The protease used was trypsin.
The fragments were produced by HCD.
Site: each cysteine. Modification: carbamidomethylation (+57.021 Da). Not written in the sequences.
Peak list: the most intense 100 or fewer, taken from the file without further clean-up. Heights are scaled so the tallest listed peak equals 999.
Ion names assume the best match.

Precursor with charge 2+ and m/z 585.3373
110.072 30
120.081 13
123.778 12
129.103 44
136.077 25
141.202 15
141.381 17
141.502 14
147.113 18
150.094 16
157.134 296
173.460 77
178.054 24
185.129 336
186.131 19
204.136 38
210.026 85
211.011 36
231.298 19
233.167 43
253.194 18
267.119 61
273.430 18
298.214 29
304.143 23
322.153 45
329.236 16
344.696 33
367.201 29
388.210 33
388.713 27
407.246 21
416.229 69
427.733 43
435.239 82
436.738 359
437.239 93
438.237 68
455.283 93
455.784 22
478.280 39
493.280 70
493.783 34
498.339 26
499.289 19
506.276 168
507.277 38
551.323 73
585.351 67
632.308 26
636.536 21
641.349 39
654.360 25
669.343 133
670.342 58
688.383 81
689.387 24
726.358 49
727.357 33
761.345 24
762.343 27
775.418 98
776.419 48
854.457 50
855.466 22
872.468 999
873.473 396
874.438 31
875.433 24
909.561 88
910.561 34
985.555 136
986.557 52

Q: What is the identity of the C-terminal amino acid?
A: Lysine [K].

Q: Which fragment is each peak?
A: y1+ +K (147.113), y2+ +G (204.136), y3+ +Y (367.201), y5+ +LA (551.323), y6+ +H (688.383), y6++ (344.696), y7+ +S (775.418), y7++ (388.210), y8+ +P (872.468), y8++ (436.738), y9+ +I (985.555), y9++ (493.280), b2+ +AI (185.129), b3+ +I (298.214), y1-H2O+ (129.103), y8-H2O+ (854.457), y8-H2O++ (427.733), a2+ (157.134), internal-PSH-H2O (304.143), internal-PSH (322.153), internal-IPSH (435.239), internal-PSHLA (506.276), internal-PSHLAY (669.343), imm. H (110.072), imm. Y (136.077), b2+ isotope (186.131), y7++ isotope (388.713), y8++ isotope (437.239), y9++ isotope (493.783), internal-PSHLA isotope (507.277), internal-PSHLAY isotope (670.342), y6+ isotope (689.387), y7+ isotope (776.419), y8-H2O+ isotope (855.466), y8+ isotope (873.473), y9+ isotope (986.557)

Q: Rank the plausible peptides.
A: {"AIIPSHLAYGK": 0.99}

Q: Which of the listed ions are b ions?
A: b2 and b3.